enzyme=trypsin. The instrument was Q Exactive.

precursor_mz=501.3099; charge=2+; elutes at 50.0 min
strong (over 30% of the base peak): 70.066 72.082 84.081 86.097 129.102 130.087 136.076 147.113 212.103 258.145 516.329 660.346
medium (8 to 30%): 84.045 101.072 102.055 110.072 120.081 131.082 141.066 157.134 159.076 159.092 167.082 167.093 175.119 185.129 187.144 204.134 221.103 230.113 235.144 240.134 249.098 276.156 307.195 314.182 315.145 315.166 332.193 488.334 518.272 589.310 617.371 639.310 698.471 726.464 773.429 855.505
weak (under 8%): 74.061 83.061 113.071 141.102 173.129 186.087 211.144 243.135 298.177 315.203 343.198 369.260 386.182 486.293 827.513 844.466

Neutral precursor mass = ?
1000.605 Da, obtained as 2 × (m/z − 1.00728).

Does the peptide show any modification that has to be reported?
No, there is none to report.

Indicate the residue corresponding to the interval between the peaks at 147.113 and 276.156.
The spacing of 129.043 matches glutamate (E), whose residue mass is 129.043.

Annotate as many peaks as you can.
70.066 -> imm. P, 72.082 -> imm. V, 84.045 -> imm. E-H2O, 84.081 -> imm. K-NH3, 86.097 -> imm. L/I, 102.055 -> imm. E, 120.081 -> imm. F, 129.102 -> y1-H2O, 130.087 -> y1-NH3, 147.113 -> y1, 258.145 -> y2-H2O, 276.156 -> y2, 307.195 -> b5 2+, 369.260 -> b3, 486.293 -> y4, 488.334 -> a4, 516.329 -> b4, 698.471 -> a6, 726.464 -> b6, 827.513 -> a7, 855.505 -> b7

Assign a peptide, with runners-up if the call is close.
RVIFPLEK
ID confidence: very high
Other possibilities: n/a